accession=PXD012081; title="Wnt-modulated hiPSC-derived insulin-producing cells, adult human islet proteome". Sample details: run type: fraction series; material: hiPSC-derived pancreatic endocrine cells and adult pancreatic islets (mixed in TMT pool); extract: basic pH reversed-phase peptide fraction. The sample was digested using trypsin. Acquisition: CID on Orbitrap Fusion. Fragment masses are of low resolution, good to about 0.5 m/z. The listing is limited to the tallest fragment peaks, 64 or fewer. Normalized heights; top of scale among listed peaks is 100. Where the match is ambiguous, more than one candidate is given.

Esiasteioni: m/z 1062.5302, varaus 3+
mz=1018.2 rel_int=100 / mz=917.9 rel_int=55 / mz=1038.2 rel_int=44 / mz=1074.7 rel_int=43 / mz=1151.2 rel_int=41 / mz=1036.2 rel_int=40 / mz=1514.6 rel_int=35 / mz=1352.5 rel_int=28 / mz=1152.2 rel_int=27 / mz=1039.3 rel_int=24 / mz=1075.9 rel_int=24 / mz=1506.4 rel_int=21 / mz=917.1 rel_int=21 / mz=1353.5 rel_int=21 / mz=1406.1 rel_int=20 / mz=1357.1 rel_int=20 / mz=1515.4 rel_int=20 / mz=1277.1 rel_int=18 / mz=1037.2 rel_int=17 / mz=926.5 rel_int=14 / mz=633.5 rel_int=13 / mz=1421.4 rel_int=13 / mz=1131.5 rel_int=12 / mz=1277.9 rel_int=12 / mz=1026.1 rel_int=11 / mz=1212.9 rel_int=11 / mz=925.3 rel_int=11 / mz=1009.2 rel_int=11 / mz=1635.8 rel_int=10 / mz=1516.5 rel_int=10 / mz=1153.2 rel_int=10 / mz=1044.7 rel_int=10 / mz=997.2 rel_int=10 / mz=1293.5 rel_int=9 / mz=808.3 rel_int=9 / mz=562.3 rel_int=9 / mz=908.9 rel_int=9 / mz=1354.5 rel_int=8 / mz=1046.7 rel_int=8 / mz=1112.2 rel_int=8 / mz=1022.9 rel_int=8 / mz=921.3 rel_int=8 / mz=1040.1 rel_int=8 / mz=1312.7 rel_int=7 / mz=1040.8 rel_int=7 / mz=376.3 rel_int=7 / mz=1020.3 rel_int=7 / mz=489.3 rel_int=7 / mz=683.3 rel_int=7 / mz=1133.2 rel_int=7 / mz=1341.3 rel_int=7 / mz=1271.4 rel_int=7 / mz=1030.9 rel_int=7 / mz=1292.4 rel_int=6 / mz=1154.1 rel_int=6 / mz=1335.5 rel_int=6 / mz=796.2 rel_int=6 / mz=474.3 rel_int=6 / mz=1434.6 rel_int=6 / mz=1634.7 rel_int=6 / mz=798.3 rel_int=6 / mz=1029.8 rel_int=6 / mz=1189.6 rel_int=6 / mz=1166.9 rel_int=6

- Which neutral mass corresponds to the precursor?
  3184.569 Da, found by subtracting 1.00728 from the m/z and multiplying the difference by 3.

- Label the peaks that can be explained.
  376.3 [y_1], 474.3 [b_2], 562.3 [y_3], 796.2 [b_12++], 798.3 [y_12++], 808.3 [b_5], 908.9 [b_14-NH3++ or b_14-H2O++], 917.9 [b_14++], 921.3 [b_6], 925.3 [y_6], 1018.2 [y_16++ or b_7-H2O], 1020.3 [y_7-H2O], 1036.2 [b_7], 1037.2 [b_7 M+1], 1038.2 [y_7], 1039.3 [y_7 M+1], 1074.7 [b_17++], 1131.5 [b_18++], 1151.2 [b_8], 1152.2 [b_8 M+1], 1189.6 [y_19++], 1212.9 [b_19++], 1271.4 [y_20++], 1277.1 [b_20++], 1312.7 [b_21++], 1352.5 [y_10], 1353.5 [y_10 M+1], 1357.1 [y_22++], 1421.4 [y_23++], 1434.6 [b_11]

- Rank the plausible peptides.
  {"(tmt)-DEGNYLDDALVRQDAQDLYEAGEK(tmt)": 0.99}

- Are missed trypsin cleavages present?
  1, after R12.